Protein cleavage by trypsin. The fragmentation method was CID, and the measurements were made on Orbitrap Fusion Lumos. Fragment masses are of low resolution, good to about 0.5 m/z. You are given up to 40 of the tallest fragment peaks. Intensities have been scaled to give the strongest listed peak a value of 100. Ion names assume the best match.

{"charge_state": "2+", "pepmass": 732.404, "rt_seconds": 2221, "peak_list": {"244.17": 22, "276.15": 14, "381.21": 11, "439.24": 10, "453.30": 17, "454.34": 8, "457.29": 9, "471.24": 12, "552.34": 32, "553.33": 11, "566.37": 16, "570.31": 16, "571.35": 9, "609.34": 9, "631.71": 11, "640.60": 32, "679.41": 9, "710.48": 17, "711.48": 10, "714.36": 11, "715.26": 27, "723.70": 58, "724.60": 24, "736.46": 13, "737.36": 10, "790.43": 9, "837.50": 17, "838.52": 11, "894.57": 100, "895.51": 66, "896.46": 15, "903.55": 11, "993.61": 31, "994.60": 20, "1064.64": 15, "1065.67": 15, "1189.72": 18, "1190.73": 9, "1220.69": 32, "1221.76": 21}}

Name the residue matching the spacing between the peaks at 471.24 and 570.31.
Taking the difference yields 99.07, in agreement with valine (V), residue mass 99.07.

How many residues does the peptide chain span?
The peptide has 16 residues.

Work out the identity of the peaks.
  244.17 y(2) +PK
  381.21 y(3) +H
  566.37 y(5) +NA
  679.41 y(6) +L
  736.46 y(7) +G
  837.50 y(8) +T
  894.57 y(9) +G
  993.61 y(10) +V
  1064.64 y(11) +A
  640.60 y(14)^2 +GGT
  471.24 b(6)
  570.31 b(7) +V
  1220.69 b(14)
  453.30 b(6)-18
  552.34 b(7)-18
  609.34 b(8)-18
  710.48 b(9)-18
  1065.67 b(13)-18
  723.70 prec-18^2
  553.33 b(7)-18 iso1
  711.48 b(9)-18 iso1
  838.52 y(8) iso1
  895.51 y(9) iso1
  1221.76 b(14) iso1

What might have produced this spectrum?
AIGGTAVGTGLNAHPK
Assignment confidence: 0.99

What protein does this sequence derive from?
Fumarate hydratase class II (fumC, U1FE75), residues 228 to 243.